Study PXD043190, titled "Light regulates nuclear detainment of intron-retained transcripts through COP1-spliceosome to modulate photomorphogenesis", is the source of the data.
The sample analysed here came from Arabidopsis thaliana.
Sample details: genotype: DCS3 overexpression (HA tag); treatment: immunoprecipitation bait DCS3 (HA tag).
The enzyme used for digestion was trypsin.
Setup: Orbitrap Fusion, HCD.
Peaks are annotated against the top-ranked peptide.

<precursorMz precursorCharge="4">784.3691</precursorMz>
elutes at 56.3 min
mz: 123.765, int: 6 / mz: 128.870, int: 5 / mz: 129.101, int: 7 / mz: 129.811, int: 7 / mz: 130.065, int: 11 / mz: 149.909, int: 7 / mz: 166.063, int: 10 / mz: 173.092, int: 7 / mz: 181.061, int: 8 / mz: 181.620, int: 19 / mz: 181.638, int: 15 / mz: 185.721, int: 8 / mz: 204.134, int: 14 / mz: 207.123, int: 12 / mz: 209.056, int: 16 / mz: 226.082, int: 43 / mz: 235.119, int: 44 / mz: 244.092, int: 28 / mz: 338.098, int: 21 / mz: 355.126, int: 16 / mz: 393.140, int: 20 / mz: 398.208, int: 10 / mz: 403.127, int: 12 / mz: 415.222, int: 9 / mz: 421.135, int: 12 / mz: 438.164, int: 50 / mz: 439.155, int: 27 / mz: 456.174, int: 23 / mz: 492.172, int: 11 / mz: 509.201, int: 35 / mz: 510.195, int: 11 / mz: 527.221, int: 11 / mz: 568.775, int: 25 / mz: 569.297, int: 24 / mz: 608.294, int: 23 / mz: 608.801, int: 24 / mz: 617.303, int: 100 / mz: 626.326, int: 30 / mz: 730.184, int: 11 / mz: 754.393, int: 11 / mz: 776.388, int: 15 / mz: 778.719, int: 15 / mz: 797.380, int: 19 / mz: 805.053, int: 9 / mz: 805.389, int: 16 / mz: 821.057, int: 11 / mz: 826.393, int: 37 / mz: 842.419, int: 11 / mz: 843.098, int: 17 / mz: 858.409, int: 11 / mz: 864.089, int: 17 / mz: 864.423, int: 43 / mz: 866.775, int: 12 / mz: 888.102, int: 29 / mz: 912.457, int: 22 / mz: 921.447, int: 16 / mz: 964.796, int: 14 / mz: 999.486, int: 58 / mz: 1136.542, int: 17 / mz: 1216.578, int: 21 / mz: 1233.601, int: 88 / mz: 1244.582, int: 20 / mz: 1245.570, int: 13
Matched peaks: 204.13 -> y2 +GK, 415.22 -> y4 +PN, 569.30 -> y6 +PG, 626.33 -> y7 +G, 754.39 -> y8 +Q, 912.46 -> y10 +AS, 999.49 -> y11 +S, 1136.54 -> y12 +H, 568.78 -> y12^2, 1233.60 -> y13 +P, 617.30 -> y13^2, 797.38 -> y23^3, 826.39 -> y24^3 +S, 864.09 -> y25^3 +L, 921.45 -> y27^3 +TA, 244.09 -> b2 +EN, 129.10 -> y1-H2O, 398.21 -> y4-NH3, 1216.58 -> y13-NH3, 608.29 -> y13-H2O^2, 226.08 -> b2-H2O, 355.13 -> b3-H2O, 456.17 -> b4-H2O, 173.09 -> int. TA, 207.12 -> int. PH-CO, 235.12 -> int. PH, 608.80 -> y13-H2O^2+i, 864.42 -> y25^3+i
Best hit: ENETALSGPRPM(+15.99)EWSTVPHSASQGPGPNGK - very likely, 90%
Modified residues: oxidation on M12; Formula: C132H204N40O47S; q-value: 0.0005; Precursor neutral mass: 3133.447 Da